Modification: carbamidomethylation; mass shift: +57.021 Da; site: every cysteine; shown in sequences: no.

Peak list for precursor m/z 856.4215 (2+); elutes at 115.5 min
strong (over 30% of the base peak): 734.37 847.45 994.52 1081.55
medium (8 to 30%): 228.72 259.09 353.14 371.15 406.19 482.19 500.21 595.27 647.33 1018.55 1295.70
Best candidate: EESATLSFISAGIDGSK (confidence 0.99)
Modifications: none
Molecular formula: C73H118N18O29
Calculated mass: 1710.8312 Da
Error: -1.6 ppm
Intensity explained: 77%
Cleavages seen: 8 of 16
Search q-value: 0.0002
Source protein: Dolichyl-diphosphooligosaccharide--protein glycosyltransferase subunit 1 (ribo-1, Q9GZH4)
Protein's organism: Caenorhabditis elegans
Precursor neutral mass: 1710.828 Da
Assigned peaks: 1081.55 -> y(11) | 734.37 -> y(8) | 994.52 -> y(10) | 847.45 -> y(9) | 647.33 -> y(7) | 406.19 -> y(4) | 1295.70 -> y(13) | 259.09 -> b(2) | 500.21 -> b(5)-H2O

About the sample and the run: Taxon: Caenorhabditis elegans. Sample conditions: material: whole animals, neuronal proteins labelled by TurboID; genotype: pkc-1(nj3) loss of function; pan-neuronal TurboID; time: young adult; extract: streptavidin-enriched proteins, total peptides. Digestion was done with trypsin. Fragment spectra were generated by HCD and measured on Q Exactive HF.